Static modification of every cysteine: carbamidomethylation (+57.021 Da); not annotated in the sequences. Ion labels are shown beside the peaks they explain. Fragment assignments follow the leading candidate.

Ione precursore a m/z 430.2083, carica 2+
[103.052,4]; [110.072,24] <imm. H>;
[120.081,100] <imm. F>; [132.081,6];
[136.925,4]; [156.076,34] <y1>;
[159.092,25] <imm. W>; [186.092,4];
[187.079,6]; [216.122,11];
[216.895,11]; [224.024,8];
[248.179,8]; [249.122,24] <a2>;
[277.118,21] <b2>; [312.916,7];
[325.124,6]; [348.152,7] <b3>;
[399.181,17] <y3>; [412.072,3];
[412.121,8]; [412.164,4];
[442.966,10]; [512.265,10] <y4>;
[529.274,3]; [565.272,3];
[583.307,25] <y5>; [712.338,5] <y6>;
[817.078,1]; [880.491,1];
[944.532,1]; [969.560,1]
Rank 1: FEALGWH 98%
Calculated monoisotopic mass: 858.4024 Da | Matched intensity: 72% | Bonds covered: 5 of 6 | Observed mass: 858.402 Da | Peptide ends: one end was not made by the enzyme | Residues the ladder does not order: G5-W6

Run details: Recorded for this sample: organism: Physcomitrella patens. Protease for the digest: trypsin. Spectra were acquired on TripleTOF 5600.